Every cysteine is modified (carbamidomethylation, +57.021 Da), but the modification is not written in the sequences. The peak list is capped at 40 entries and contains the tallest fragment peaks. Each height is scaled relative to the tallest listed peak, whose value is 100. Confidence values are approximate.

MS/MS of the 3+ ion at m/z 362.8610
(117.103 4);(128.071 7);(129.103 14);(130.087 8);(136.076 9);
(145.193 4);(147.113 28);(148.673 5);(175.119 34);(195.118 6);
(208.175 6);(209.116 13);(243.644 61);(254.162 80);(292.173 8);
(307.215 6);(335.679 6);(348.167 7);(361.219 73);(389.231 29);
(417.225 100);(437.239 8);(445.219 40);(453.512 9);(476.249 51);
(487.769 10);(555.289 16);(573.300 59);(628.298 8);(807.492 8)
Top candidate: PRYPPDSVR, confident
Monoisotopic mass: 1085.5618 Da
Share of listed intensity explained: 66%
From protein: Histone-lysine N-methyltransferase SMYD3 (SMYD3, Q9H7B4)
Taxon: Homo sapiens
Labelled peaks: 136.076 (immonium Y) | 175.119 (y1) | 209.116 (b3(2+)) | 254.162 (b2) | 335.679 (y6(2+)) | 361.219 (y3) | 389.231 (a3) | 417.225 (b3) | 476.249 (y4) | 555.289 (y5-H2O) | 573.300 (y5)

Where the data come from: This sample is of Homo sapiens origin. The proteins were cleaved with trypsin. Fragmentation type: HCD.